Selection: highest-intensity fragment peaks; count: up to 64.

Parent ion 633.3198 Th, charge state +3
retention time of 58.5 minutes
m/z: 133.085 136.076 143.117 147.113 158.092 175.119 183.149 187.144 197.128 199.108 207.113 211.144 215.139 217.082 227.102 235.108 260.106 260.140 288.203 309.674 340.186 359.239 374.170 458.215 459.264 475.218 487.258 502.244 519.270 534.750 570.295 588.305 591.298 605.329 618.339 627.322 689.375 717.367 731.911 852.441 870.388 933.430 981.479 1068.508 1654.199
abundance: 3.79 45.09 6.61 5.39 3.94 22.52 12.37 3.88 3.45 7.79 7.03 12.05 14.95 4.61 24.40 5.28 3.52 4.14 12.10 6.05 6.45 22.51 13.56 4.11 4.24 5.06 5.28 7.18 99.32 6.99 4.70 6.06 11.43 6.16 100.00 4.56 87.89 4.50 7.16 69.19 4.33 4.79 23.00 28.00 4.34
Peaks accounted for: 136.076 imm Y; 158.092 y1-NH3; 175.119 y1; 183.149 a2; 199.108 int. PE-CO; 207.113 int. YA-CO; 211.144 b2; 217.082 int. SE; 227.102 int. PE; 235.108 int. YA; 260.106 int. VC[+57.0215]; 260.140 y4 2+; 288.203 y2; 309.674 y5 2+; 340.186 b3; 359.239 y3; 374.170 int. PEF; 475.218 int. PEFT; 487.258 b4; 502.244 y4-NH3; 519.270 y4; 570.295 b5-H2O; 588.305 b5; 618.339 y5; 627.322 precursor-H2O 3+; 689.375 y6; 852.441 y7; 981.479 y8; 1068.508 y9
Call: LPEFTK[+114.0429]SEYAVC[+57.0215]ALR
Estimated confidence: 99%
Competing matches: none
Formula: C84H132N22O26S; Calculated monoisotopic mass: 1896.9404 Da; Precursor mass error: -1.5 ppm; From protein: Kelch-like protein 24 (Klhl24, Q8BRG6); Protein's organism: Mus musculus; Stretches of unproven order: L1-P2

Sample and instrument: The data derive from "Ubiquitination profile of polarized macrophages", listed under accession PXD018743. Origin (species): Mus musculus. Conditions of this sample: material: macrophages; treatment: vehicle (PBS); extract: K-ε-GG ubiquitin remnant peptide enrichment. Enzymatic digestion was performed using trypsin. Setup: Q Exactive, HCD.